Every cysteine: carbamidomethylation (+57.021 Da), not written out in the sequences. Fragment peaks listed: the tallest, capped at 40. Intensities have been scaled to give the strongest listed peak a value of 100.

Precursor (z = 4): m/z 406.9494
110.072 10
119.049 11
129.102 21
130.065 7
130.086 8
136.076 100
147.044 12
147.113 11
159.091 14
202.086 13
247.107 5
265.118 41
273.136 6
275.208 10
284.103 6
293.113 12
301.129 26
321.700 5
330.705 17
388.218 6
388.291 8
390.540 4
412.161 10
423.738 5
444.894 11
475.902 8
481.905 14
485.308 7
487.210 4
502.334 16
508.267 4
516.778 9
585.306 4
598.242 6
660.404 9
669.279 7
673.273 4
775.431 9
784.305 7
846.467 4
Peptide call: YEYHWADGTNIKK
Assignment confidence: 99%
Formula: C75H105N19O22
Precursor mass error: +0.2 ppm
Bond coverage: 10 of 12
Marked peaks: immonium H at 110.072, y1-H2O+ at 129.102, y1-NH3+ at 130.086, immonium Y at 136.076, y1+ at 147.113, immonium W at 159.091, a2+ at 265.118, int. YH-CO at 273.136, y2+ at 275.208, b2+ at 293.113, int. YH at 301.129, y6-H2O++ at 321.700, y6++ at 330.705, y7++ at 388.218, y3+ at 388.291, y10+++ at 390.540, y8++ at 423.738, y11+++ at 444.894, y4-NH3+ at 485.308, int. YHW at 487.210, y4+ at 502.334, y9-NH3++ at 508.267, y9++ at 516.778, y10++ at 585.306, y6+ at 660.404, y7+ at 775.431, y8+ at 846.467

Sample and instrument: This one is from Homo sapiens. Digest: trypsin. Precursors were fragmented using HCD.